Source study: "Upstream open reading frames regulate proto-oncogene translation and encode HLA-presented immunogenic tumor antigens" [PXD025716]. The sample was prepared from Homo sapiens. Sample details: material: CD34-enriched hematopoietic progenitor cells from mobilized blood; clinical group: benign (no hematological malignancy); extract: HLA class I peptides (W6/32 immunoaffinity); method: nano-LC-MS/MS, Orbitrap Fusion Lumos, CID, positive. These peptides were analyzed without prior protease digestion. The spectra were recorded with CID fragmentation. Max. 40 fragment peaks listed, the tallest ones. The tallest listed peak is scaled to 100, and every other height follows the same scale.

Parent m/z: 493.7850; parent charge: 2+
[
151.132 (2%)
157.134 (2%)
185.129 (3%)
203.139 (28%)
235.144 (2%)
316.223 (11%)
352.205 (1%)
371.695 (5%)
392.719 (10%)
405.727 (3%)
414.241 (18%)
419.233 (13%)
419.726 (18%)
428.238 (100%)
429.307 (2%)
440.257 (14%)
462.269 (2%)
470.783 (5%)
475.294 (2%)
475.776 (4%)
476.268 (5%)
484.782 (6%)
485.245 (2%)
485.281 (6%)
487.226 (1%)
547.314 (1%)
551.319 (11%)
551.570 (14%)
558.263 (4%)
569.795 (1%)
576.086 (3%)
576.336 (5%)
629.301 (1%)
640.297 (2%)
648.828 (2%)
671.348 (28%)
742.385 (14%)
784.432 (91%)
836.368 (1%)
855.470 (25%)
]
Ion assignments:
203.139 y(2) +AL
316.223 y(3) +I
429.307 y(4) +L
487.226 b(4)
558.263 b(5) +A
671.348 b(6) +L
784.432 b(7) +I
392.719 b(7)(2+)
855.470 b(8) +A
428.238 b(8)(2+)
185.129 y(2)-H2O
419.233 b(8)-H2O(2+)
419.726 b(8)-NH3(2+)
484.782 precursor-H2O(2+)
485.281 precursor-H2O(2+) iso1
Peptide: SRNEALIAL, probability 98%
Modifications: none | Monoisotopic mass: 985.5556 Da | Precursor error: -0.2 ppm | Intensity explained: 74% | Bonds covered: 5 of 8